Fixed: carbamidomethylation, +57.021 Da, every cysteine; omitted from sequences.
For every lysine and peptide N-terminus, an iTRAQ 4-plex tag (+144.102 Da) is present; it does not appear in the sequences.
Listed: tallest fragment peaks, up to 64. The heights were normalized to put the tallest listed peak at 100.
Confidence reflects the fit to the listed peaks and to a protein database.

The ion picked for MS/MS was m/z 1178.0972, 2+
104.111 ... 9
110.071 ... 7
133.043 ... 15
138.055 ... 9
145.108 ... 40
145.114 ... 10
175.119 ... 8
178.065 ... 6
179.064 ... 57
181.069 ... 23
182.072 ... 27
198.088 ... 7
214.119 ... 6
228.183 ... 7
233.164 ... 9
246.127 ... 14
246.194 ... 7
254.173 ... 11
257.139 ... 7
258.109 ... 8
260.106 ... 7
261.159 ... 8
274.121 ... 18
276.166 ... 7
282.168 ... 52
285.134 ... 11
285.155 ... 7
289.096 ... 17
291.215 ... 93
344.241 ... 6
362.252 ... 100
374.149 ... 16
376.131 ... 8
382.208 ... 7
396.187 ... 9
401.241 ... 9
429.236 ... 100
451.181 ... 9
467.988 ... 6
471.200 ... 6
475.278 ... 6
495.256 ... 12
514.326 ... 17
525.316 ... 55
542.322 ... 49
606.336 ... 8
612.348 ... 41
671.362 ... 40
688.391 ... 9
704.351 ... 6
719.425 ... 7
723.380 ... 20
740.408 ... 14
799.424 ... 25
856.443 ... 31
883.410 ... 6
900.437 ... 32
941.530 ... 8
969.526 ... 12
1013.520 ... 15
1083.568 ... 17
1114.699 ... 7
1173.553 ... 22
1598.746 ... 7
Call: HFIEQGINVCLCQSYAK
Confidence: near certain, 99%
Mods: only the fixed ones
Molecular formula: C98[13C]6H163N27[15N]2O29S2
Bonds covered: 16 of 16
Source protein: Aspartate aminotransferase, mitochondrial (Got2, P05202)
Position in protein: 263-279
Taxon: Mus musculus
Residues the ladder does not order: none
Annotated peaks: {"110.071": "immonium H", "133.043": "immonium C(cam)", "145.108": "cleaved tag", "214.119": "internal-NV", "233.164": "internal-FI-CO", "246.127": "internal-CL-CO", "254.173": "a(1)", "258.109": "internal-EQ", "260.106": "internal-VC", "261.159": "internal-FI", "274.121": "internal-CL", "282.168": "b(1)", "285.155": "internal-GIN", "289.096": "internal-CQ", "291.215": "y(1)", "344.241": "y(2)-H2O", "362.252": "y(2)", "374.149": "internal-NVC", "376.131": "internal-CQS", "401.241": "a(2)", "429.236": "b(2)", "514.326": "a(3)", "525.316": "y(3)", "542.322": "b(3)", "612.348": "y(4)", "671.362": "b(4)", "723.380": "y(5)-NH3", "740.408": "y(5)", "799.424": "b(5)", "856.443": "b(6)", "883.410": "y(6)-NH3", "900.437": "y(6)", "941.530": "a(7)", "969.526": "b(7)", "1013.520": "y(7)", "1083.568": "b(8)", "1173.553": "y(8)", "1598.746": "b(12)-NH3"}

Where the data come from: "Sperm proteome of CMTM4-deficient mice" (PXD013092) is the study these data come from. Organism(s): Mus musculus. Recorded for this sample: material: sperm; itraq mix: Cmtm4 knockout and wild type. The proteins underwent trypsin digestion. The instrument in this experiment was Q Exactive.